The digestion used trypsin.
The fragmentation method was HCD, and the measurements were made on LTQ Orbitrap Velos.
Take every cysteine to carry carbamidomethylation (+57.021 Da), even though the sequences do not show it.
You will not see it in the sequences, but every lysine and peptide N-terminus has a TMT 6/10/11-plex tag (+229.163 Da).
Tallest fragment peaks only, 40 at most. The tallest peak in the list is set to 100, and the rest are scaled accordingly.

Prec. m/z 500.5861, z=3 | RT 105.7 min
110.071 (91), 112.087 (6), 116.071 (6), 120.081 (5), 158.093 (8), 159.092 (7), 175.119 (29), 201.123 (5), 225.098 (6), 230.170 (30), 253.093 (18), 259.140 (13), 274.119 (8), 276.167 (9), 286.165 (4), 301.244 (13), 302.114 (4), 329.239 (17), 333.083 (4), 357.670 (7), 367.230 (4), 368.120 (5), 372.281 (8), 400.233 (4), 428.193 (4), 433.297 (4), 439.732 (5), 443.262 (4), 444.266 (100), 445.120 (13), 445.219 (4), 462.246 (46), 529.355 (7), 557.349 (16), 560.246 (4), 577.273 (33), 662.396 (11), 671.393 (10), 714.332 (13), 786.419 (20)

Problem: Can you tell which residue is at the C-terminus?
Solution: Arginine, R.

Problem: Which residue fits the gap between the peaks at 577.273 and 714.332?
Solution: Peak-to-peak difference 137.059; matches histidine (H), residue mass 137.059.

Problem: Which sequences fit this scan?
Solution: VDINDHDWTR
Assignment confidence: 99%

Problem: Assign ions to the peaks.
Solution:
110.071 imm H
112.087 imm R-17
158.093 y1-17
159.092 imm W
175.119 y1
225.098 int(DH-28)
230.170 whole tag
253.093 int(DH)
259.140 y2-17
274.119 int(DW-28)
276.167 y2
301.244 a1
302.114 int(DW)
329.239 b1
357.670 y5^2+
368.120 int(DHD)
444.266 b2
445.219 y3-17
462.246 y3
529.355 a3
557.349 b3
560.246 y4-17
577.273 y4
671.393 b4
714.332 y5
786.419 b5

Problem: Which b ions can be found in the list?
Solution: b1, b2, b3, b4 and b5.